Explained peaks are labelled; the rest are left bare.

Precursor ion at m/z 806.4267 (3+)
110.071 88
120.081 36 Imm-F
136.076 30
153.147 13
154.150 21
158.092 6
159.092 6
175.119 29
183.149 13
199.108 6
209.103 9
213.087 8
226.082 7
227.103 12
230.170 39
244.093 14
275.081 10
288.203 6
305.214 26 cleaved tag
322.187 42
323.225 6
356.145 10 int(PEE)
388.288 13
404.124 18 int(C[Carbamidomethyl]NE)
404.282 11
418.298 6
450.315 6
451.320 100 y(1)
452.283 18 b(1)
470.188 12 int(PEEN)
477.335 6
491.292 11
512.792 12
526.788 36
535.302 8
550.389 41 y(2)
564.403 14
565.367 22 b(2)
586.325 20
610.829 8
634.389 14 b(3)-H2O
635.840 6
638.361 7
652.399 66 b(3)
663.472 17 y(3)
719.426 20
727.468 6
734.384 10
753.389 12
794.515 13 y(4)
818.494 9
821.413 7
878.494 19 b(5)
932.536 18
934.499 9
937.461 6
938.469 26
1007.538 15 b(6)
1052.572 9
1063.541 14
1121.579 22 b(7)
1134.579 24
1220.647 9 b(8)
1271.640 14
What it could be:
  [TMTpro]-FLSPEENVC[Carbamidomethyl]NEMLVK[TMTpro] (99%)
Elemental formula: C94[13C]14H175N21[15N]4O32S2
Matched intensity: 39%
Backbone bonds with an ion: 11 of 14
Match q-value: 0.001
Protein match: Polyamine-transporting ATPase 13A3 (ATP13A3, Q9H7F0)
Position in protein: 521-535
Measured neutral mass: 2416.258 Da

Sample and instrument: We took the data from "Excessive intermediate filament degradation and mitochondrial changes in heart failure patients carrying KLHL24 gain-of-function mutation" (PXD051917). The sample was sourced from Homo sapiens. Enzyme used for proteolysis: trypsin. The spectra come from Orbitrap Exploris 480, and fragmentation was by HCD.